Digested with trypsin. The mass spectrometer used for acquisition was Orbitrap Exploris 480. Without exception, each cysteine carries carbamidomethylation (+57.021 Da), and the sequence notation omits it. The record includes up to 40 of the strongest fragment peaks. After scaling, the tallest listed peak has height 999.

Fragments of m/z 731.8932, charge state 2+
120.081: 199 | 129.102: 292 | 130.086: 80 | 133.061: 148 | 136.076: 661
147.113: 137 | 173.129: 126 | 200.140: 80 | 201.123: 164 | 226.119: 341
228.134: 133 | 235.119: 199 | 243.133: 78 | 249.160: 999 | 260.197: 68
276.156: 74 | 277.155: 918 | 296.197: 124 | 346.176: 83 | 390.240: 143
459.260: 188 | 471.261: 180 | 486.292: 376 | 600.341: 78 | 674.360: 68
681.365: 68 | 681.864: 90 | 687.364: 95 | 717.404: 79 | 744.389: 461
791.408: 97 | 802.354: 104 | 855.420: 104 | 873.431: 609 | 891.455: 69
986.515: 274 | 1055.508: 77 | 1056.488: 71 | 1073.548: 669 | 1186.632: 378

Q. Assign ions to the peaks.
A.
mz,ion
147.113,y1
276.156,y2
486.292,y4
600.341,y5
687.364,y6
744.389,y7
873.431,y8
986.515,y9
1073.548,y10
1186.632,y11
277.155,b2
390.240,b3
129.102,y1-H2O
130.086,y1-NH3
855.420,y8-H2O
459.260,b4-H2O
249.160,a2
173.129,int LS-CO
201.123,int LS
243.133,int IE
136.076,imm(Y)

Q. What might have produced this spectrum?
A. LYLSIEGSNPIEK
Chance of being right: 0.99

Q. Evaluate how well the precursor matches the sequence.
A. The theoretical m/z is 731.8930, which gives an error of +0.2 ppm.

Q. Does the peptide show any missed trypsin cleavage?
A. No, none.

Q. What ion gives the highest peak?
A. m/z 249.160 corresponds to a2, i.e. the first 2 residues (LY), charge 1+, minus CO.

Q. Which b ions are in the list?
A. b2 and b3.